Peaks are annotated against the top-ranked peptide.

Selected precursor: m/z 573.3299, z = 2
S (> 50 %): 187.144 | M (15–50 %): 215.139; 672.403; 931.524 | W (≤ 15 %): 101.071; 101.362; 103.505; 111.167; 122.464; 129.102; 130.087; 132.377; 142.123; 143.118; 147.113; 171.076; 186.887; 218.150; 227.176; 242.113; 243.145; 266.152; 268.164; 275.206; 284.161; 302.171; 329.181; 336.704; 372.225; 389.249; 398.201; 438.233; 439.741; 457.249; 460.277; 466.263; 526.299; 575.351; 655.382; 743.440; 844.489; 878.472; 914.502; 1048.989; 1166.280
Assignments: y1 +K 147.113 | y2 +K 275.206 | y3 +N 389.249 | y5 +SV 575.351 | y6 +P 672.403 | y6 2+ 336.704 | y7 +A 743.440 | y7 2+ 372.225 | y8 +T 844.489 | y9 +S 931.524 | y9 2+ 466.263 | b2 +TL 215.139 | b3 +S 302.171 | y1-H2O 129.102 | y1-NH3 130.087 | y6-NH3 655.382 | y9-NH3 914.502 | b3-H2O 284.161 | a2 187.144 | internal-NK 243.145 | internal-PSVN 398.201 | internal-PSVNK 526.299
Possible sequences:
#1 TLSTAPSVNKK, probability 99%
Elemental formula: C49H88N14O17
Calculated mass: 1144.6452 Da
Precursor error: +0.1 ppm
Matched intensity: 83%
Bonds covered: 8 of 10
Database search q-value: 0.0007
From protein: Penicillin-binding protein 1A (CD630_07810, Q189X7)
Position in protein: 107-117
Taxon: Clostridioides difficile
Measured neutral mass: 1144.645 Da
Order not fixed by the main ion series: T1-L2, S7-V8

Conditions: Species: Clostridioides difficile 630. Sample conditions: strain: 630Δerm; genotype: wild type; material: cells; medium: brain heart infusion; treatment: none (control, before nisin); time: 0 min; extract: membrane fraction; method: Q Exactive, top10 DDA. The proteins were cleaved with trypsin. How were the ions fragmented? By HCD.